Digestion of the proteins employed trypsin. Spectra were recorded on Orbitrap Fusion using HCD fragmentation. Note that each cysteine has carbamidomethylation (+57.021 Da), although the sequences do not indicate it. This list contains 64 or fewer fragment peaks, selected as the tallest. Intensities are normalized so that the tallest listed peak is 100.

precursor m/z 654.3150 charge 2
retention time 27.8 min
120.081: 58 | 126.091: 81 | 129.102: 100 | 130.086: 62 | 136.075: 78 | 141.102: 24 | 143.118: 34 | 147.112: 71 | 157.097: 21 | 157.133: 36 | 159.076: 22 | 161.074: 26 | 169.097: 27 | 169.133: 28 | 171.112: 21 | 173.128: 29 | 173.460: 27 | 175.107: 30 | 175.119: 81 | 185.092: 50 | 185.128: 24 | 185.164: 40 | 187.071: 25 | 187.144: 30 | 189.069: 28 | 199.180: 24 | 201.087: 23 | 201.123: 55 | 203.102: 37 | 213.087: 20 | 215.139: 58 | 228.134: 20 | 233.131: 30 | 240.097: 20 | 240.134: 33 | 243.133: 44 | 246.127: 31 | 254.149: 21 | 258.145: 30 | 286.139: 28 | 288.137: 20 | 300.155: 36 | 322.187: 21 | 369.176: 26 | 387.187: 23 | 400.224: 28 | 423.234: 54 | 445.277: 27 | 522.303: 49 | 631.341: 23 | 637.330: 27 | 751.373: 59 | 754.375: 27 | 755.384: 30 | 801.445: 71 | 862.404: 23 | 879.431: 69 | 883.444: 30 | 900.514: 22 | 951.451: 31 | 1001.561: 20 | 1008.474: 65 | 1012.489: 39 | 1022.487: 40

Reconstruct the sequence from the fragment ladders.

The uncharged mass of the precursor at m/z 654.3150 (2+) is 1306.615 Da.

From a start of water plus a proton (19.018), the y ions read from the C-terminal end:
y1 175.119: +156.101 = R
y2 322.187: +147.068 = F
y3 423.234: +101.047 = T
y4 522.303: +99.069 = V
y5 637.330: +115.027 = D
y6 751.373: +114.043 = N
y7 879.431: +128.058 = Q
y8 1008.474: +129.043 = E
From the final y ion to the whole peptide (MH+): 299.15 = a gap (could be L/I + W, in either order)

b series (read from the N-terminus; start 1.007, a proton):
b(n) 187.071: +186.064 = a gap (could be W, or A + D, or E + G, in either order)
b(n) 300.155: +113.084 = L/I

These steps get as far as <186.064>LEQNDVTFR, leaving the gaps open. Leu and Ile weigh the same, so both are written L.

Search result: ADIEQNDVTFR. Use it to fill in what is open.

AD weighs 186.064, for the gap of 186.064.
Peptide mass: 1306.615 Da (calculated).

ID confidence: 0.99
Assigned peaks: 120.08 imm. F, 159.08 a2, 175.12 y1, 187.07 b2, 300.16 b3, 322.19 y2, 423.23 y3, 522.30 y4, 637.33 y5, 751.37 y6, 862.40 y7-NH3, 879.43 y7, 1008.47 y8